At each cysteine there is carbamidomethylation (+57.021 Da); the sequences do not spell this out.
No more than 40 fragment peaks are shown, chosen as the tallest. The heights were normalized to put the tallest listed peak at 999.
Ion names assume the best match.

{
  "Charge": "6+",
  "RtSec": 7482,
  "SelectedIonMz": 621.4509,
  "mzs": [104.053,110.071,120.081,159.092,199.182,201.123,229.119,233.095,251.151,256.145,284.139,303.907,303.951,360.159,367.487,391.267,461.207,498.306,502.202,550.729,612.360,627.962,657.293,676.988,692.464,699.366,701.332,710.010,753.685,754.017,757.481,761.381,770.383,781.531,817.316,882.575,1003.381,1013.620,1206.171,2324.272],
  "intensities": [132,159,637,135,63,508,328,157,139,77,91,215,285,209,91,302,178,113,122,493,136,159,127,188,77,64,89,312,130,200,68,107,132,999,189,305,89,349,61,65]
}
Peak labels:
657.29 y5
817.32 y6
1003.38 y7
502.20 y7++
550.73 y8++
367.49 y8+++
251.15 b2
701.33 b6
627.96 b17+++
676.99 b18+++
710.01 b19+++
753.69 b20+++
104.05 immonium M
110.07 immonium H
120.08 immonium F
159.09 immonium W
754.02 b20+++ M+1
ID: HLYTADMFTHGIQSAAHFVMFFAPWCGHCQR
Confidence: highly likely, 90%
Competing matches: none in contention
Modifications: only the fixed ones; Elemental formula: C169H235N47O42S4; Calculated mass: 3722.6581 Da; Intensity explained: 41%; Bonds covered: 10 of 30; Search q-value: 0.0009; Protein: Thioredoxin domain-containing protein 5 (Txndc5, Q91W90); Position in protein: 50-80; Precursor neutral mass: 3722.662 Da

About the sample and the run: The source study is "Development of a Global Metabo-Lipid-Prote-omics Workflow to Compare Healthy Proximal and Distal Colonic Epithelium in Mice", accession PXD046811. The sample was obtained from Mus musculus. Sample conditions: genotype: wild type; health: healthy. The protein sample was treated with trypsin for digestion. The spectra come from Q Exactive HF-X, and fragmentation was by HCD.